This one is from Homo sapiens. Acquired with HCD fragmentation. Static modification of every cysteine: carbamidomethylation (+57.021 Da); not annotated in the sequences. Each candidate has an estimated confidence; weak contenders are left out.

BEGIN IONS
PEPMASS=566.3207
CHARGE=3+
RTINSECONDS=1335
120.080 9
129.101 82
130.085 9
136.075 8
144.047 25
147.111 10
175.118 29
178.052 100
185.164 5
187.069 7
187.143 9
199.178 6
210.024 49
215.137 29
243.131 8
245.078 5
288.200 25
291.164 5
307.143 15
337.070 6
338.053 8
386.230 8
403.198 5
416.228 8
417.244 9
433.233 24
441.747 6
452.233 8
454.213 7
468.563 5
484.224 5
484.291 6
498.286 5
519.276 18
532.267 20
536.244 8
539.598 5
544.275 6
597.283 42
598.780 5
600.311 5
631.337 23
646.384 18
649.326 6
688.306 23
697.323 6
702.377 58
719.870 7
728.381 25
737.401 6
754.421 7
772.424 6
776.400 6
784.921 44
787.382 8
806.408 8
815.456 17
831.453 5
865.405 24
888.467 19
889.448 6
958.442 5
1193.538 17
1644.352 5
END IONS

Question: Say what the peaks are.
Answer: y1 175.118, y2 288.200, y3 417.244, b7-NH3++ 433.233, b7++ 441.747, b8++ 498.286, y4 532.267, y5 631.337, y6 702.377, y12-NH3++ 719.870, y12++ 728.381, b6-NH3 737.401, b6 754.421, y13-NH3++ 776.400, y13++ 784.921, y7 815.456

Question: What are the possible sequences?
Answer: KLNRQNQIAVDEIR
Match confidence: 99%